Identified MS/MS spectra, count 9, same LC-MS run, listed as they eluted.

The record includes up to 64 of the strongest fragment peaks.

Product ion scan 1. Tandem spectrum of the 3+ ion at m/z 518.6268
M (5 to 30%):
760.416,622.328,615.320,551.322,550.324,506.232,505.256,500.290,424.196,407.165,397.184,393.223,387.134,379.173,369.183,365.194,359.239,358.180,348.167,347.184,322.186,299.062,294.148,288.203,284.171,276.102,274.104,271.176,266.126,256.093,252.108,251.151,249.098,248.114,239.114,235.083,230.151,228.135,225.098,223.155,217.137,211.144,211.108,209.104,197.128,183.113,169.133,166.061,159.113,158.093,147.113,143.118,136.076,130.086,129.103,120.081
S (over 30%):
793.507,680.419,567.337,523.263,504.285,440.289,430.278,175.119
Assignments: 175.119 [y1 +R], 288.203 [y2 +L], 359.239 [y3 +A], 430.278 [y4 +A], 567.337 [y5 +H], 284.171 [y5++], 680.419 [y6 +L], 793.507 [y7 +L], 228.135 [b2 +LN], 365.194 [b3 +H], 523.263 [b5 +SA], 158.093 [y1-NH3], 271.176 [y2-NH3], 211.108 [b2-NH3], 347.184 [b3-H2O], 348.167 [b3-NH3], 505.256 [b5-H2O], 506.232 [b5-NH3], 209.104 [int HA], 223.155 [int HL-CO], 225.098 [int HS], 239.114 [int TH], 251.151 [int HL], 252.108 [int NH], 322.186 [int LHA], 393.223 [int LHAA], 397.184 [int HSAT]
ID: LNHSATHLLHAALR
Match confidence: 0.99
Molecular formula: C68H112N24O18
Mass error: -0.0 ppm
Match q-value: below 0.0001

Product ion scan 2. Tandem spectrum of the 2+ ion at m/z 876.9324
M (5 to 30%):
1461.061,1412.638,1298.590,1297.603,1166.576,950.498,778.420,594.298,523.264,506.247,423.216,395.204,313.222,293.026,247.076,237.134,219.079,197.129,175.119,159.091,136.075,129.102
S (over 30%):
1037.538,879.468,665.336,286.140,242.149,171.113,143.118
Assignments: 175.119 [y1 +R], 395.204 [y3 +GY], 523.264 [y4 +Q], 594.298 [y5 +A], 665.336 [y6 +A], 778.420 [y7 +I], 879.468 [y8 +T], 950.498 [y9 +A], 1037.538 [y10 +S], 1166.576 [y11 +E], 1412.638 [y13 +DM], 171.113 [b2 +AV], 242.149 [b3 +A], 143.118 [a2], 219.079 [int DM-CO], 247.076 [int DM], 286.140 [int AVD], 136.075 [immonium Y]
ID: AVAVDMESATIAAQGYR
Match confidence: 0.99
Molecular formula: C74H121N21O26S
Mass error: -0.6 ppm
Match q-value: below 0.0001

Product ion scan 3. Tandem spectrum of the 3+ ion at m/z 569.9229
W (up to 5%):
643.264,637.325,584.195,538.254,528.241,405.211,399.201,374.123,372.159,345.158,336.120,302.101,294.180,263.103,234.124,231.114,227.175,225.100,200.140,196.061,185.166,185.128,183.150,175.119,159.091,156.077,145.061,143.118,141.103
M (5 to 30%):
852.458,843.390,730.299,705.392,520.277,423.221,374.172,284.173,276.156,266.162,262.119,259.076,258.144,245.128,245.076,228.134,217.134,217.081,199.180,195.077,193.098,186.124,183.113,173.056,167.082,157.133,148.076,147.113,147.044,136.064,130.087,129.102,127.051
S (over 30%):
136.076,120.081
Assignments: 147.113 [y1 +K], 276.156 [y2 +E], 423.221 [y3 +F], 520.277 [y4 +P], 705.392 [y6 +GK], 852.458 [y7 +F], 336.120 [b3 +YGD], 643.264 [b11++], 129.102 [y1-H2O], 130.087 [y1-NH3], 258.144 [y2-H2O], 405.211 [y3-H2O], 193.098 [a2], 145.061 [int GD-CO], 173.056 [int GD], 186.124 [int GK], 217.081 [int DE-CO], 217.134 [int PF-CO], 245.076 [int DE], 245.128 [int PF], 263.103 [int FD], 302.101 [int GDE], 374.123 [int DEE], 374.172 [int PFE], 120.081 [immonium F], 136.076 [immonium Y]
ID: YGDEEFDFGKPFEK
Match confidence: 0.99
Molecular formula: C80H106N16O26
Mass error: +0.3 ppm
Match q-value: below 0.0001

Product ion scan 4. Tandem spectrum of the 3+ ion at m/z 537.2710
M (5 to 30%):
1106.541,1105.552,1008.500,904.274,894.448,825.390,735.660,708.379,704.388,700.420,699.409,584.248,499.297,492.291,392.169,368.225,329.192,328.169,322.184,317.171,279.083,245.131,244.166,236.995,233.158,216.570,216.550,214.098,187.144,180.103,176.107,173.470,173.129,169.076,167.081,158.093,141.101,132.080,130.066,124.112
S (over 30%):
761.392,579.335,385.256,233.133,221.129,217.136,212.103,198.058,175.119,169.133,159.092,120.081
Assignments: 175.119 [y1 +R], 385.256 [y3 +PL], 579.335 [y5 +GH], 708.379 [y6 +E], 894.448 [y7 +W], 1008.500 [y8 +N], 1105.552 [y9 +P], 245.131 [b2 +IM], 392.169 [b3 +M[+15.9949]], 158.093 [y1-NH3], 368.225 [y3-NH3], 328.169 [b3-CH4SO], 217.136 [a2], 584.248 [int PNWEG], 159.092 [immonium W]
ID: IMM[+15.9949]LPNWEGHPLR
Match confidence: 0.98
Molecular formula: C72H112N20O18S2
Mass error: +0.4 ppm
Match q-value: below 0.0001

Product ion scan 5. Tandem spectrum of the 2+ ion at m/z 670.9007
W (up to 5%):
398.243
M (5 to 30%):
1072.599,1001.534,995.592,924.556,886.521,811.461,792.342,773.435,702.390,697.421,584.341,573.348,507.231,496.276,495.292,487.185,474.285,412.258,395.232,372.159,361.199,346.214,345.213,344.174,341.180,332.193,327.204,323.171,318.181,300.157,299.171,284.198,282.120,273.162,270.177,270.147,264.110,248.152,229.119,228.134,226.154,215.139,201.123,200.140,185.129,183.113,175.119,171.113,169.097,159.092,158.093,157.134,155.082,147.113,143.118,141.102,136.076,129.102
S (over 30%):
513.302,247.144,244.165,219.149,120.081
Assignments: 147.113 [y1 +K], 244.165 [y2 +P], 345.213 [y3 +T], 513.302 [y5 +PA], 584.341 [y6 +A], 697.421 [y7 +L], 811.461 [y8 +N], 924.556 [y9 +L], 995.592 [y10 +A], 247.144 [b2 +FV], 346.214 [b3 +V], 129.102 [y1-H2O], 226.154 [y2-H2O], 327.204 [y3-H2O], 398.243 [y4-H2O], 495.292 [y5-H2O], 496.276 [y5-NH3], 219.149 [a2], 141.102 [int AP-CO], 143.118 [int VA-CO], 157.134 [int AL-CO], 169.097 [int AP], 171.113 [int VA], 185.129 [int AL], 200.140 [int LN-CO], 228.134 [int LN], 270.147 [int PAT], 284.198 [int VAL], 299.171 [int ALN], 341.180 [int APAT], 412.258 [int ALNL], 120.081 [immonium F]
ID: FVVALNLAPATPK
Match confidence: 0.99
Molecular formula: C64H105N15O16
Mass error: +0.4 ppm
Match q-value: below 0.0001

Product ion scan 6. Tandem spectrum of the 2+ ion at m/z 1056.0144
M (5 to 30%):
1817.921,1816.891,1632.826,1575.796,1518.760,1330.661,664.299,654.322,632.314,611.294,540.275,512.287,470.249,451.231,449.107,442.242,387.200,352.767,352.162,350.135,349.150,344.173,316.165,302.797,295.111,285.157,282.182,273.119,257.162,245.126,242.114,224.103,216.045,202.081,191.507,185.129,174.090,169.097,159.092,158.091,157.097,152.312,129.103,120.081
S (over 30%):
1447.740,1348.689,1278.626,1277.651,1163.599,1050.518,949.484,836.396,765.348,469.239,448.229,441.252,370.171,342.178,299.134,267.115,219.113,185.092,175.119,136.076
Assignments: 175.119 [y1 +R], 448.229 [y3 +SW], 664.299 [y5 +SE], 765.348 [y6 +T], 836.396 [y7 +A], 949.484 [y8 +L], 1050.518 [y9 +T], 1163.599 [y10 +L], 1277.651 [y11 +N], 1348.689 [y12 +A], 1575.796 [y15 +GAV], 1632.826 [y16 +G], 1816.891 [y18 +PS], 295.111 [b2 +YM], 1447.740 [b15], 158.091 [y1-NH3], 344.173 [y2-NH3], 1330.661 [y12-H2O], 267.115 [a2], 157.097 [int PS-CO], 185.092 [int PS], 185.129 [int LA], 202.081 [int SGG], 224.103 [int PSG-H2O], 242.114 [int PSG], 273.119 [int SGGA], 285.157 [int VAN], 299.134 [int PSGG], 370.171 [int PSGGA], 469.239 [int PSGGAV], 136.076 [immonium Y], 159.092 [immonium W]
ID: YMPSGGAVANLTLATSESWR
Match confidence: 0.99
Molecular formula: C92H143N25O30S
Mass error: -0.5 ppm
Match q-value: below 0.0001

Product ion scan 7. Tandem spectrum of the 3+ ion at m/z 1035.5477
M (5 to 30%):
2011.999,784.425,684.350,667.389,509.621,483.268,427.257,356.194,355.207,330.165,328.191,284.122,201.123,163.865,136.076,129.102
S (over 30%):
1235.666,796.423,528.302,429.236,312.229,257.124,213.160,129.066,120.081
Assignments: 355.207 [y3 +HAK], 483.268 [y4 +Q], 667.389 [y6 +AI], 796.423 [y7 +E], 1235.666 [y11], 129.066 [b2 +GA], 257.124 [b3 +Q], 356.194 [b4 +V], 784.425 [b8], 129.102 [y1-H2O], 201.123 [y2-NH3], 213.160 [int IV], 312.229 [int IVV], 330.165 [int TDI], 427.257 [int DIVV], 429.236 [int VTDI]
ID: GAQVTDIVVLVVAADDGVM[+15.9949]PQTIEAIQHAK
Match confidence: 0.90
Molecular formula: C135H226N36O45S
Mass error: -0.3 ppm
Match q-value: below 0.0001

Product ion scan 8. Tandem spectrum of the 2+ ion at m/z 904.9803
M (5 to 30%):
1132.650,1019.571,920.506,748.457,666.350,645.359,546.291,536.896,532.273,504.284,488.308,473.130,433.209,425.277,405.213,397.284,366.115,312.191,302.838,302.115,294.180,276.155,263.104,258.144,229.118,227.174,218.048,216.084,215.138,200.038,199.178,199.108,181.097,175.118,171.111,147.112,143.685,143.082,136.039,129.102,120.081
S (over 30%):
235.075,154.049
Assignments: 147.112 [y1 +K], 276.155 [y2 +E], 488.308 [y4 +LV], 748.457 [y6 +FI], 920.506 [y8 +GD], 1019.571 [y9 +V], 1132.650 [y10 +L], 235.075 [b2 +SM[+15.9949]], 366.115 [b3 +M], 129.102 [y1-H2O], 258.144 [y2-H2O], 302.115 [b3-CH4SO], 294.180 [int PTL-H2O], 312.191 [int PTL], 425.277 [int PTLL], 433.209 [int GDFI], 120.081 [immonium F]
ID: SM[+15.9949]MPTLLVGDFILVEK
Match confidence: 0.98
Molecular formula: C82H137N17O24S2
Mass error: -0.2 ppm
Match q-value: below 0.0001

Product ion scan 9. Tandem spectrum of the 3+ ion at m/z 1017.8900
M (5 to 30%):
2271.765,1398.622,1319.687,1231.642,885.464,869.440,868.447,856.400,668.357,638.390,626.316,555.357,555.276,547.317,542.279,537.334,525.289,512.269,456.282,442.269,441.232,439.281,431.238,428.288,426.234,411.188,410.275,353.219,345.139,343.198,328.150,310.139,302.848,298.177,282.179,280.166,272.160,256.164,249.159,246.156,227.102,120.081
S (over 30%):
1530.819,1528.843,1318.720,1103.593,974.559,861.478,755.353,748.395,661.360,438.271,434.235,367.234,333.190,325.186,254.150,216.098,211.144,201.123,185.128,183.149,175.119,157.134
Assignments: 175.119 [y1 +R], 246.156 [y2 +A], 333.190 [y3 +S], 434.235 [y4 +T], 547.317 [y5 +I], 661.360 [y6 +N], 748.395 [y7 +S], 861.478 [y8 +I], 431.238 [y8++], 974.559 [y9 +I], 1103.593 [y10 +E], 1231.642 [y11 +Q], 1318.720 [y12 +S], 1528.843 [y14 +PI], 185.128 [b2 +AL], 256.164 [b3 +A], 343.198 [b4 +S], 456.282 [b5 +L], 555.357 [b6 +V], 325.186 [b4-H2O], 438.271 [b5-H2O], 537.334 [b6-H2O], 638.390 [b7-H2O], 157.134 [a2], 428.288 [a5], 183.149 [int LP-CO], 201.123 [int SL], 211.144 [int LP], 216.098 [int SQ], 227.102 [int PE], 254.150 [int LAS-H2O], 272.160 [int LAS], 280.166 [int VTP-H2O], 298.177 [int VTP], 310.139 [int TPE-H2O], 328.150 [int TPE], 345.139 [int SQE], 426.234 [int PISQ], 441.232 [int PETL], 512.269 [int PETLA], 555.276 [int PISQE], 626.316 [int PETLAN], 668.357 [int PISQEI]
ID: ALASLVTPETLANELPISQEIISNITSAR
Match confidence: 0.99
Molecular formula: C133H227N35O46
Mass error: -0.6 ppm
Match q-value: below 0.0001

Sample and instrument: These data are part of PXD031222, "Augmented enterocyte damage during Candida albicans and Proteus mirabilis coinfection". Species listed for the study: Candida albicans and Proteus mirabilis HI4320. The sample: strain: HI4320; medium: KBM cell culture medium; treatment: none (unconditioned medium); time: 5 h. Protein cleavage by trypsin. The instrument was Q Exactive HF.